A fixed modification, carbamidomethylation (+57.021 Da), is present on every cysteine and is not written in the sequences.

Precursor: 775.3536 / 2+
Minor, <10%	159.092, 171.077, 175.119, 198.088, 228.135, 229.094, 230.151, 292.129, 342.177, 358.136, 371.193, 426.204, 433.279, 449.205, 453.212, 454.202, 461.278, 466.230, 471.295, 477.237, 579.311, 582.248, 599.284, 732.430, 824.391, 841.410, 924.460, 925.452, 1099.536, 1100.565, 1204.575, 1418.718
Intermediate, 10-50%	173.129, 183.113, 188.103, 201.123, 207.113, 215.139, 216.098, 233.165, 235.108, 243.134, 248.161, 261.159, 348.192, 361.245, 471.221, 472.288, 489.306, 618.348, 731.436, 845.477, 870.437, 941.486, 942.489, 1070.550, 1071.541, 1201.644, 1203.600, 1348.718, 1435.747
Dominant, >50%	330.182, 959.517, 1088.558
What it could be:
- NTMDFAYQLW(diox)TK (confidence 75%)
Peak assignments:
ion	m/z
imm W	159.09
a2	188.10
b2-H2O	198.09
b2	216.10
y2-H2O	230.15
y2	248.16
y3-NH3	449.21
y3	466.23
y4	579.31
y6	870.44

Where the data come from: Sample origin: Bombyx mori. Recorded for this sample: material: whole animal; time: egg, freshly laid (white); stage: egg. The protease here was trypsin. Fragment spectra were generated by HCD and measured on Orbitrap Exploris 480.